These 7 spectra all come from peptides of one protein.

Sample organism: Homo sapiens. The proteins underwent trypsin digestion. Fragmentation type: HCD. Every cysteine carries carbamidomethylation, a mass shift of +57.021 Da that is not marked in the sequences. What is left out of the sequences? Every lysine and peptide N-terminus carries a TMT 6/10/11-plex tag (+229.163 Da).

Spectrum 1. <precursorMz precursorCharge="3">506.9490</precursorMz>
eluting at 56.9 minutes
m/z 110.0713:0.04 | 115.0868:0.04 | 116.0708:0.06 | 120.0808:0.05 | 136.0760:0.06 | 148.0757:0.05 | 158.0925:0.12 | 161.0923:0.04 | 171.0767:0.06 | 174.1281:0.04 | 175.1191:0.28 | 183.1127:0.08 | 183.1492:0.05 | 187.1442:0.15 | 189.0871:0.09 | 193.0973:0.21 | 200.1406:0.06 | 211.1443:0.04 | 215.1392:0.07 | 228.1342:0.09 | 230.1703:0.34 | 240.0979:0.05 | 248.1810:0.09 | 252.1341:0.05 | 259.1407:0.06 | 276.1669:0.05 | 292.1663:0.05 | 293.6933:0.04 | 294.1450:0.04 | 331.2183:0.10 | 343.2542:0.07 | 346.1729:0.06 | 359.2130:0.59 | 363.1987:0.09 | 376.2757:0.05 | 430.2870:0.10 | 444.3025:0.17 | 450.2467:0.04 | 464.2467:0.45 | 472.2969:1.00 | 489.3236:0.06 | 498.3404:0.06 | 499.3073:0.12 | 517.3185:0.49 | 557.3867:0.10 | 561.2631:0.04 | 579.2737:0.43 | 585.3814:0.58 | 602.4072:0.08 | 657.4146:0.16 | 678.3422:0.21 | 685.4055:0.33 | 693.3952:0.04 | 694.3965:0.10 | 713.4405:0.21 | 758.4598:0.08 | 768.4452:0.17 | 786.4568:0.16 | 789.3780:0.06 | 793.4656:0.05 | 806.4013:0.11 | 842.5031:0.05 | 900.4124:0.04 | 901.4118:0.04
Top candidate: ELLQQVDTSTR
Estimated confidence: 0.99
Alternative assignments: none close
Peak labels: 472.2969 is b2 | 359.2130 is b1 | 585.3814 is b3 | 464.2467 is y4 | 579.2737 is y5 | 230.1703 is cleaved tag | 175.1191 is y1 | 713.4405 is b4 | 678.3422 is y6 | 444.3025 is a2 | 158.0925 is y1-NH3 | 806.4013 is y7 | 557.3867 is a3 | 331.2183 is a1 | 228.1342 is int QV | 189.0871 is int TS | 363.1987 is y3 | 200.1406 is int QV-CO | 259.1407 is y2-NH3 | 346.1729 is y3-NH3 | 171.0767 is int TS-H2O | 789.3780 is y7-NH3 | 276.1669 is y2 | 561.2631 is y5-H2O | 161.0923 is int TS-CO

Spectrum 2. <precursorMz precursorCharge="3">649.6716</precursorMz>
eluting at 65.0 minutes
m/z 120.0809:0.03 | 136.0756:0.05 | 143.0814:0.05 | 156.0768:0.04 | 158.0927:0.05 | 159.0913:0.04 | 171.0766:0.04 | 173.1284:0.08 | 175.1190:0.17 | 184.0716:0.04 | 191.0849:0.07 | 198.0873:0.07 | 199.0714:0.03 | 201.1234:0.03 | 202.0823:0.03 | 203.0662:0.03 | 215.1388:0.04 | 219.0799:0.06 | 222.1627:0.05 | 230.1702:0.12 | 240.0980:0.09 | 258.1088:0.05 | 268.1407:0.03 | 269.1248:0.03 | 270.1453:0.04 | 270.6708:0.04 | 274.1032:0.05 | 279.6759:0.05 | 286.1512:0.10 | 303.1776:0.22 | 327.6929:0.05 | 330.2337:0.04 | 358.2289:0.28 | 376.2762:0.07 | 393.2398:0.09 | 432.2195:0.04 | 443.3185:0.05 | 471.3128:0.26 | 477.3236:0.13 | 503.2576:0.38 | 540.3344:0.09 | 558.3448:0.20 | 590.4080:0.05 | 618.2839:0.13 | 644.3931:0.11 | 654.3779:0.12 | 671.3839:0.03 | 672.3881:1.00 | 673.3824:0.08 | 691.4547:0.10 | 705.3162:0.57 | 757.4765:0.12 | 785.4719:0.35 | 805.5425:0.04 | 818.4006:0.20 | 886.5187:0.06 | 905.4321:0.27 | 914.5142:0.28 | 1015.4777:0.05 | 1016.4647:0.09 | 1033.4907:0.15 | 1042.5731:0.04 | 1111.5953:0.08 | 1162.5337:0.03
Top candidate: QISNLQ[Deamidated]QSISDAEQR
Estimated confidence: 0.99
Alternative assignments: none close
Peak labels: 672.3881 is b4 | 705.3162 is y6 | 503.2576 is y4 | 785.4719 is b5 | 358.2289 is b1 | 914.5142 is b6 | 905.4321 is y8 | 471.3128 is b2 | 303.1776 is y2 | 558.3448 is b3 | 818.4006 is y7 | 175.1190 is y1 | 1033.4907 is y9 | 618.2839 is y5 | 230.1702 is cleaved tag | 757.4765 is a5 | 654.3779 is b4-H2O | 644.3931 is a4 | 286.1512 is y2-NH3 | 1016.4647 is y9-NH3 | 540.3344 is b3-H2O | 173.1284 is int IS-CO | 1111.5953 is b8-H2O | 886.5187 is a6 | 258.1088 is int Q[Deamidated]Q | 443.3185 is a2 | 158.0927 is y1-NH3 | 274.1032 is int SDA | 1015.4777 is y9-H2O | 330.2337 is a1 | 1042.5731 is b7 | 432.2195 is y3 | 184.0716 is int SN-H2O | 1162.5337 is y10 | 201.1234 is int IS | 202.0823 is int SN | 203.0662 is int SD

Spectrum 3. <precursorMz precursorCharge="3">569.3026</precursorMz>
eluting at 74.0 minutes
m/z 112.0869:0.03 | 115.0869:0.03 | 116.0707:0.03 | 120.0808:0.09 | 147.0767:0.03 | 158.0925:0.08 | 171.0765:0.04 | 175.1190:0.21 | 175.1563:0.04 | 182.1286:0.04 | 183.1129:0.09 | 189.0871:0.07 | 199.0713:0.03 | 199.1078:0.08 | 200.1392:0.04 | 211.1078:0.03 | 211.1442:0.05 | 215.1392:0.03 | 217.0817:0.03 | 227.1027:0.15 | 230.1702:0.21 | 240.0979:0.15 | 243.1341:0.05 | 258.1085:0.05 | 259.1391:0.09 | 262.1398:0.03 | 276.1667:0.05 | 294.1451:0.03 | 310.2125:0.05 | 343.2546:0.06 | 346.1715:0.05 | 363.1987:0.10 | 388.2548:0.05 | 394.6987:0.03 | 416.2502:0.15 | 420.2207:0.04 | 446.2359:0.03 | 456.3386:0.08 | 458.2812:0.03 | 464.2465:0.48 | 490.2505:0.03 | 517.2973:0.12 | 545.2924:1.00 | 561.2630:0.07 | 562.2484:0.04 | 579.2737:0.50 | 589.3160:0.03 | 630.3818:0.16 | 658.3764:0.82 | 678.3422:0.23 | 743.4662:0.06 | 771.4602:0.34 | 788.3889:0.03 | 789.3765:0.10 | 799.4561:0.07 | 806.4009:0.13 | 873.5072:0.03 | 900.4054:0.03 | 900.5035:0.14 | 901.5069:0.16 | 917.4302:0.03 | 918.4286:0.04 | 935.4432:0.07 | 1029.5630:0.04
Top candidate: WELLQ[Deamidated]QVDTSTR
Estimated confidence: 0.99
Alternative assignments: none close
Peak labels: 545.2924 is b2 | 658.3764 is b3 | 579.2737 is y5 | 464.2465 is y4 | 771.4602 is b4 | 678.3422 is y6 | 230.1702 is cleaved tag | 175.1190 is y1 | 630.3818 is a3 | 901.5069 is b5+i | 416.2502 is b1 | 900.5035 is b5 | 806.4009 is y7 | 517.2973 is a2 | 789.3765 is y7-NH3 | 363.1987 is y3 | 259.1391 is y2-NH3 | 158.0925 is y1-NH3 | 189.0871 is int TS | 935.4432 is y8 | 561.2630 is y5-H2O | 743.4662 is a4 | 258.1085 is int Q[Deamidated]Q | 276.1667 is y2 | 346.1715 is y3-NH3 | 388.2548 is a1 | 243.1341 is int EL | 562.2484 is y5-NH3 | 171.0765 is int TS-H2O | 394.6987 is y7-H2O(2+) | 217.0817 is int DT | 917.4302 is y8-H2O | 199.0713 is int DT-H2O | 215.1392 is int EL-CO | 446.2359 is y4-H2O | 788.3889 is y7-H2O | 112.0869 is immonium R-NH3

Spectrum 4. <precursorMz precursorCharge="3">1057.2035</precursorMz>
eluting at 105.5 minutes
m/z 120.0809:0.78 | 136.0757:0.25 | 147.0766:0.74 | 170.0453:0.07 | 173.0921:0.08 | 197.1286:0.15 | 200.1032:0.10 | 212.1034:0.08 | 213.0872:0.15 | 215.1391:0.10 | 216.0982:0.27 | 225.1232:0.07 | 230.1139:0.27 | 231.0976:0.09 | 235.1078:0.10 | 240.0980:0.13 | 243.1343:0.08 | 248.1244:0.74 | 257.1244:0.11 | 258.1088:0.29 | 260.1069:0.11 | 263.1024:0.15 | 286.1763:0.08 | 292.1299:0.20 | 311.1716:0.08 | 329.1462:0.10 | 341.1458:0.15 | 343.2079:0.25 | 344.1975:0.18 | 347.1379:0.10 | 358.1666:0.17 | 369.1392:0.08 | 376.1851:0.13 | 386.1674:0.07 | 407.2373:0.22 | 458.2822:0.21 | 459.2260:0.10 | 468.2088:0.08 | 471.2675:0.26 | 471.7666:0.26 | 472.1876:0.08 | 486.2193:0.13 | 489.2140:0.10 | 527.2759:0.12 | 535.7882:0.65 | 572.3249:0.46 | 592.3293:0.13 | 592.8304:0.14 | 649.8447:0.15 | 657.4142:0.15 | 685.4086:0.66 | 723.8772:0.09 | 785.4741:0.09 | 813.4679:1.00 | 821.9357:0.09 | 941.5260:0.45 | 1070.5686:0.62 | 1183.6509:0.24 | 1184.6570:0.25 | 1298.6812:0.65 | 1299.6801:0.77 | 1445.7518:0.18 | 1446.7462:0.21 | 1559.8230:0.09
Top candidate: LDNLQQEIDFLTALYQAELSQMQTQ
Estimated confidence: 0.99
Alternative assignments: none close
Peak labels: 813.4679 is b5 | 120.0809 is immonium F | 1299.6801 is b9+i | 147.0766 is y1 | 248.1244 is y2 | 685.4086 is b4 | 1298.6812 is b9 | 1070.5686 is b7 | 572.3249 is b3 | 941.5260 is b6 | 258.1088 is int QE | 216.0982 is int SQ | 230.1139 is y2-H2O | 1184.6570 is b8+i | 136.0757 is immonium Y | 1183.6509 is b8 | 1446.7462 is b10+i | 458.2822 is b2 | 292.1299 is int YQ | 1445.7518 is b10 | 197.1286 is int LT-H2O | 657.4142 is a4 | 263.1024 is int DF | 376.1851 is y3 | 240.0980 is int QE-H2O | 486.2193 is int QEID | 257.1244 is int QQ | 260.1069 is int QM | 329.1462 is int QAE | 215.1391 is int LT | 347.1379 is int SQM | 489.2140 is y4-H2O | 235.1078 is int DF-CO | 200.1032 is int QA | 785.4741 is a5 | 231.0976 is y2-NH3 | 173.0921 is int TA | 286.1763 is int LTA | 243.1343 is int EI | 386.1674 is int QQE | 225.1232 is int EI-H2O

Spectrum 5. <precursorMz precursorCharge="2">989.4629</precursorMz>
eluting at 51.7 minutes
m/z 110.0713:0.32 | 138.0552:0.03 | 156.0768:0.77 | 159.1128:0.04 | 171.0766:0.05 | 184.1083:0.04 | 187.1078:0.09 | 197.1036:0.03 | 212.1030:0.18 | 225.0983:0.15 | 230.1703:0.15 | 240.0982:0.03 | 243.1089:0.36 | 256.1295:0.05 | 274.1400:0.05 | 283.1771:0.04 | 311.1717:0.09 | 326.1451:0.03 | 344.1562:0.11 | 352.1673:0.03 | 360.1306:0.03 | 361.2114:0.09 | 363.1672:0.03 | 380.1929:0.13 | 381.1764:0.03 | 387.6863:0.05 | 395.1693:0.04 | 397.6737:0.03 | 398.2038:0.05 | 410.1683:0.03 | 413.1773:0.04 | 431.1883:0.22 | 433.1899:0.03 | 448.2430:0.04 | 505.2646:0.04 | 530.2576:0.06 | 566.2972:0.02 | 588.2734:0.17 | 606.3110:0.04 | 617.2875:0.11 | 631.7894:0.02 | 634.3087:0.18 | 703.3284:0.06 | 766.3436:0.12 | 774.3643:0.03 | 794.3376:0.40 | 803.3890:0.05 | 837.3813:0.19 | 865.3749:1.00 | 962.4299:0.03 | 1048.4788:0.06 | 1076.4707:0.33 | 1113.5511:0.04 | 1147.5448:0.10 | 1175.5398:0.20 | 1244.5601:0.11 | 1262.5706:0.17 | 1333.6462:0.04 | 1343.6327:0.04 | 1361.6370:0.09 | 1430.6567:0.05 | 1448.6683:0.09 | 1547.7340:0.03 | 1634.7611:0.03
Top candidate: MSGECAPNVSVSVSTSH
Estimated confidence: 0.99
Alternative assignments: none close
Peak labels: 865.3749 is b6 | 156.0768 is y1 | 794.3376 is b5 | 243.1089 is y2 | 1076.4707 is b8 | 110.0713 is immonium H | 431.1883 is y4 | 1175.5398 is b9 | 837.3813 is a6 | 212.1030 is int PN | 634.3087 is b4 | 1262.5706 is b10 | 225.0983 is y2-H2O | 230.1703 is cleaved tag | 766.3436 is a5 | 344.1562 is y3 | 617.2875 is y6 | 1244.5601 is b10-H2O | 1147.5448 is a9 | 187.1078 is int VS | 311.1717 is int PNV | 1361.6370 is b11 | 361.2114 is b1 | 1448.6683 is b12 | 1048.4788 is a8 | 530.2576 is y5 | 398.2038 is int PNVS | 1430.6567 is b12-H2O | 803.3890 is y8 | 274.1400 is int SVS | 256.1295 is int SVS-H2O | 184.1083 is int PN-CO | 413.1773 is y4-H2O | 1113.5511 is y11 | 159.1128 is int VS-CO | 606.3110 is a4 | 448.2430 is b2 | 505.2646 is b3 | 1333.6462 is a11 | 1343.6327 is b11-H2O | 962.4299 is b7 | 326.1451 is y3-H2O | 1634.7611 is b14 | 1547.7340 is b13

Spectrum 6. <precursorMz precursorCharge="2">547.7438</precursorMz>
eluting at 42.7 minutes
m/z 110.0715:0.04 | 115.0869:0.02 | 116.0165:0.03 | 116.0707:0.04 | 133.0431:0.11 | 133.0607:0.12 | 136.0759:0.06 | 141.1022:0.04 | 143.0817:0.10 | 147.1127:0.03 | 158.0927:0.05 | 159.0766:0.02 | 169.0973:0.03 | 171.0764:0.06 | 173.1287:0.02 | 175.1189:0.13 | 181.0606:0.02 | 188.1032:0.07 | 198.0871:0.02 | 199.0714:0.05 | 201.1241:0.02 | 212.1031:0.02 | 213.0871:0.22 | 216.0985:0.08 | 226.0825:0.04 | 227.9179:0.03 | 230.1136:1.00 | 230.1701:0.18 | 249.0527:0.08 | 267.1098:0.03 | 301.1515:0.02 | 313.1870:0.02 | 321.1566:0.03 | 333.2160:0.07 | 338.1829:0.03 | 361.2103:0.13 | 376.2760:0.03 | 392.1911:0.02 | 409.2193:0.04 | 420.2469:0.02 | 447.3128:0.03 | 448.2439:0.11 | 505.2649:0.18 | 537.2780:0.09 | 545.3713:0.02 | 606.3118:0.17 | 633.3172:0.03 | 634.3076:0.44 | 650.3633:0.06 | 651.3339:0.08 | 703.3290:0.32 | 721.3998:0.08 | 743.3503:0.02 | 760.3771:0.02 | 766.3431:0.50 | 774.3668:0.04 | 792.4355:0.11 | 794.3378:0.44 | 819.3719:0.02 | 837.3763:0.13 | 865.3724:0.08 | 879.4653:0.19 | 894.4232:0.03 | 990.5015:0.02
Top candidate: MSGECAPN
Estimated confidence: 0.99
Alternative assignments: none close
Peak labels: 230.1136 is y2 | 766.3431 is a5 | 794.3378 is b5 | 634.3076 is b4 | 213.0871 is y2-NH3 | 505.2649 is b3 | 230.1701 is cleaved tag | 606.3118 is a4 | 361.2103 is b1 | 837.3763 is a6 | 133.0607 is y1 | 448.2439 is b2 | 133.0431 is immonium C(cam) | 865.3724 is b6 | 333.2160 is a1 | 141.1022 is int AP-CO | 169.0973 is int AP | 301.1515 is y3 | 420.2469 is a2 | 212.1031 is y2-H2O

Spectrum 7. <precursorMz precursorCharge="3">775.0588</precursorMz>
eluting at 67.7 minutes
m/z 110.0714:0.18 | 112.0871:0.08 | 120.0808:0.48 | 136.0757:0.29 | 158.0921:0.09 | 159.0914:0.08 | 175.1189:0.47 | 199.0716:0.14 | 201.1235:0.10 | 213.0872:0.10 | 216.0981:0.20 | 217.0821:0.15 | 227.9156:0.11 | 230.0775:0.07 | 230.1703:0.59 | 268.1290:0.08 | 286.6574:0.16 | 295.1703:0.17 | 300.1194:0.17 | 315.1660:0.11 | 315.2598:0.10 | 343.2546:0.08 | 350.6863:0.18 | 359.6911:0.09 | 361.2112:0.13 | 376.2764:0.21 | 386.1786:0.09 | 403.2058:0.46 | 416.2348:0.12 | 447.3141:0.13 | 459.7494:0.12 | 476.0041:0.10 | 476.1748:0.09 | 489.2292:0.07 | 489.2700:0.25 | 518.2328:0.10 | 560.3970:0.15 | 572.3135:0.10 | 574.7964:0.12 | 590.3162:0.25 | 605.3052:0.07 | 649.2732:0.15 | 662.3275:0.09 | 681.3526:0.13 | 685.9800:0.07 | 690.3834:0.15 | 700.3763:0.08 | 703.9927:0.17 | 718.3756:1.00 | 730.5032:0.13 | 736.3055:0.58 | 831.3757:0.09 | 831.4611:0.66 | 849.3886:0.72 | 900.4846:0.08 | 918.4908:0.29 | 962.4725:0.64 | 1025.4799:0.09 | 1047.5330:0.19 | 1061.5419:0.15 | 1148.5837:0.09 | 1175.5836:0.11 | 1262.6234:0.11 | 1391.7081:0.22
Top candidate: MQTQISETNVILSMDNNR
Estimated confidence: 0.99
Alternative assignments: none close
Peak labels: 718.3756 is b4 | 849.3886 is y7 | 831.4611 is b5 | 962.4725 is y8 | 230.1703 is cleaved tag | 736.3055 is y6 | 175.1189 is y1 | 403.2058 is y3 | 918.4908 is b6 | 590.3162 is b3 | 489.2700 is b2 | 216.0981 is int TN | 1047.5330 is b7 | 217.0821 is int SE | 1061.5419 is y9 | 649.2732 is y5 | 690.3834 is a4 | 199.0716 is int SE-H2O | 361.2112 is b1 | 1262.6234 is b9 | 315.1660 is int TNV | 1175.5836 is y10 | 201.1235 is int IS | 518.2328 is y4 | 386.1786 is y3-NH3 | 1148.5837 is b8 | 831.3757 is y7-H2O | 158.0921 is y1-NH3 | 112.0871 is immonium R-NH3 | 900.4846 is b6-H2O | 230.0775 is int DN

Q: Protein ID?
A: Keratin, type II cytoskeletal 1 (KRT1, P04264).

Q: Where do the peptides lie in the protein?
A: WELLQQVDTSTR (212-223), ELLQQVDTSTR (213-223), LDNLQQEIDFLTALYQAELSQMQTQ (305-329), MQTQISETNVILSMDNNR (326-343), QISNLQQSISDAEQR (418-432), MSGECAPN (493-500), MSGECAPNVSVSVSTSH (493-509).

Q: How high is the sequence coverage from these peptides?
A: Coverage = 83/644 residues = 13%.